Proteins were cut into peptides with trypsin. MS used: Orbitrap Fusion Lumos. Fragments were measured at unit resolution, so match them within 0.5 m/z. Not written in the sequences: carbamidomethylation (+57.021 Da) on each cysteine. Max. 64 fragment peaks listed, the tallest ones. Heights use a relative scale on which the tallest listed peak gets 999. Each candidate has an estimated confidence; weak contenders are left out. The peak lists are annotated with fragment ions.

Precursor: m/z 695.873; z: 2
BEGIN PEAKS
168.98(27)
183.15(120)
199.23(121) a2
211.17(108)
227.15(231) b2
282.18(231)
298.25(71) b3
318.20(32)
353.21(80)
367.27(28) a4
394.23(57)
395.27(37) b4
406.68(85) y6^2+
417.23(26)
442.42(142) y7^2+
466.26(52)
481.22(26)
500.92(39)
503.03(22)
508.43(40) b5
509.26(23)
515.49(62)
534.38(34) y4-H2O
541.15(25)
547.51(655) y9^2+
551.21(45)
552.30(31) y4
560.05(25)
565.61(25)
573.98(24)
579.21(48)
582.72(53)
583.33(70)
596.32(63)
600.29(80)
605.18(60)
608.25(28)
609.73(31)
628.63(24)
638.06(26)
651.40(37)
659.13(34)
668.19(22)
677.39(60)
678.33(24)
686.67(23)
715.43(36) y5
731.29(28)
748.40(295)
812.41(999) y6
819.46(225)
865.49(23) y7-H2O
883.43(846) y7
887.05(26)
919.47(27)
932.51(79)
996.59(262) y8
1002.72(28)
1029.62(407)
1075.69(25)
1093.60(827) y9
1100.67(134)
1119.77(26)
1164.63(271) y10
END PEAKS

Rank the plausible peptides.
LLAPIAPYM(ox)TER
Est. probability: 0.99
Alternative assignments: none close

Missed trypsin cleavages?
Zero.

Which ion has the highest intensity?
At m/z 812.41: y6, corresponding to the last 6 residues (PYMTER), charge 1+.

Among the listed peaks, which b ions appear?
b2, b3, b4 and b5.